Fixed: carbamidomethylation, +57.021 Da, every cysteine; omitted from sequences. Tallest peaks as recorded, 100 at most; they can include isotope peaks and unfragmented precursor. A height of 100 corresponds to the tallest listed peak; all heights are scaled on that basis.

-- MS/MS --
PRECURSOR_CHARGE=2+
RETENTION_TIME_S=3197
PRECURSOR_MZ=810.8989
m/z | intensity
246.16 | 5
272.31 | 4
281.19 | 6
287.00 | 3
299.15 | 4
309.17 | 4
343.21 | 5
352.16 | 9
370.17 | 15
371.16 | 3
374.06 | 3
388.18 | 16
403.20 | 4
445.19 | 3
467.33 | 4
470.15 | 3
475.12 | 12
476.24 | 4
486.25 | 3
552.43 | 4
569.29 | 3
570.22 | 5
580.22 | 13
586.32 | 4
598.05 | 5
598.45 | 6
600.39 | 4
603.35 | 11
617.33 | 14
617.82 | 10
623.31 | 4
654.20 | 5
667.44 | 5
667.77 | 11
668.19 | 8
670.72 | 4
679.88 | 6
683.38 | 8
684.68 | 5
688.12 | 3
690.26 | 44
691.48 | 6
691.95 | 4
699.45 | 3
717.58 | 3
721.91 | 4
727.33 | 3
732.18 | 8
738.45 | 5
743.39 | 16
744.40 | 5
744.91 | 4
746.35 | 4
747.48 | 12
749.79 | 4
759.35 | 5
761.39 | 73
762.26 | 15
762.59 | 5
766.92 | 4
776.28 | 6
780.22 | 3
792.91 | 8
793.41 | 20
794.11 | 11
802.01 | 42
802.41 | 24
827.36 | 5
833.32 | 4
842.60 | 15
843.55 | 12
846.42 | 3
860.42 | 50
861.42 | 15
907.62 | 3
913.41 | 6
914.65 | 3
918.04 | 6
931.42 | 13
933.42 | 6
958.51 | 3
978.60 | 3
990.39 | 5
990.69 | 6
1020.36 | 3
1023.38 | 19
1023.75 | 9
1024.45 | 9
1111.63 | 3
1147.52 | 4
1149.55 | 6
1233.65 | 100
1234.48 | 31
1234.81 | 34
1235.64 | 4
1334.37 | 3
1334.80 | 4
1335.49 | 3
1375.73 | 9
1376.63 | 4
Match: ASGATPLYVASQNDAR (99%)
Modifications: none | Theoretical neutral mass: 1619.7903 Da | Mass error: -4.4 ppm | Explained intensity: 55% | Bond coverage: 9 of 15 | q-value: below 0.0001 | Protein match: Protein kinase domain-containing protein (AB1Y20_015849, A0AB34K454) | Location: 119-134
Assigned peaks:
1233.65	y11+
761.39	y7+ or b8+
860.42	y8+
690.26	y6+
802.01	p-H2O++
1234.48	y11+ isotope
1023.38	y9+
743.39	b8-H2O+ or y7-H2O+
388.18	b5+
861.42	y8+ isotope
370.17	b5-H2O+
617.33	y11++
580.22	b7-H2O+
931.42	b10+
475.12	y4+
603.35	y5+
667.77	y12++
1375.73	b14+
732.18	y14++
913.41	b10-H2O+
598.45	b7+
246.16	y2+
343.21	y3-H2O+
476.24	y4+ isotope
1376.63	b14+ isotope
586.32	y5-NH3+

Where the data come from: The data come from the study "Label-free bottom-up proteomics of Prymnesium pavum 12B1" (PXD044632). Derived from Prymnesium parvum. Experimental condition: strain: 12B1; material: lyophilized cell pellet; extract: tryptic peptides (urea/SDS lysate). The sample was digested using trypsin. Instrument used: Orbitrap Fusion. Fragmentation used: CID. Fragments were measured at unit resolution, so match them within 0.5 m/z.